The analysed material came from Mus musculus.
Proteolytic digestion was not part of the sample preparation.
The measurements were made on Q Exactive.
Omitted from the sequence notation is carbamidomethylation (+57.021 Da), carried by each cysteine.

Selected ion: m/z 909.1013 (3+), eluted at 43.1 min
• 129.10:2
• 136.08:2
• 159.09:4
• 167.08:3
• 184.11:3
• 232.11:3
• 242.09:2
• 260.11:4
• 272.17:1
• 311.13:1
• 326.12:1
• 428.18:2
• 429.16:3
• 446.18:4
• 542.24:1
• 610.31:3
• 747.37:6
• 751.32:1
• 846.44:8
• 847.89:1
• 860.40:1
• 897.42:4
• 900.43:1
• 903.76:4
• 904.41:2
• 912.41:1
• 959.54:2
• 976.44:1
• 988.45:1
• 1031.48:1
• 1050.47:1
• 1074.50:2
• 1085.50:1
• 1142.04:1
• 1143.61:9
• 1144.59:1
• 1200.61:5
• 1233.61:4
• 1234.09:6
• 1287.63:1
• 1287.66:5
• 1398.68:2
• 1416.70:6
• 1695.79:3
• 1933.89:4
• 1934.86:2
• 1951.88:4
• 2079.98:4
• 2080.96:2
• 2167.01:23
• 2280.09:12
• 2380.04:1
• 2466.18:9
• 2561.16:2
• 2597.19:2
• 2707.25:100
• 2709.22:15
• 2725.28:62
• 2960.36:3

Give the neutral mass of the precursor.
Computed: 2724.282 Da. Method: (m/z − 1.00728) × 3.

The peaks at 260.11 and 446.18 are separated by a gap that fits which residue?
Measured gap 186.07 versus residue mass 186.08: a match to tryptophan (W).

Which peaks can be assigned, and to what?
mz,ion
2725.28,precursor
2167.01,y18
2280.09,y19
2466.18,y20
1143.61,y9
846.44,y6
747.37,y5
1416.70,y12
1200.61,y10
1287.66,y11
159.09,Imm-W
446.18,b3
2079.98,y17
260.11,b2
1951.88,y16
1933.89,y16-H2O
1233.61,y20++
429.16,b3-NH3
232.11,a2
610.31,y4
2597.19,y21
242.09,b2-H2O
136.08,Imm-Y
428.18,b3-H2O
1934.86,y16-NH3
959.54,y7
1398.68,y12-H2O
976.44,y16++
542.24,b4-NH3
1031.48,b8
326.12,y2
912.41,y15++
847.89,y14++

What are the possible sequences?
QMWISKQEYDESGPSIVHRKCF [0.99]

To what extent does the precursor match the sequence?
Calc. m/z 909.1002, error +1.2 ppm.

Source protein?
Actin, cytoplasmic 2 (Actg1, P63260), residues 354 to 375 (not unique: other genes encoding it, 1).

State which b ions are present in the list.
b2, b3 and b8.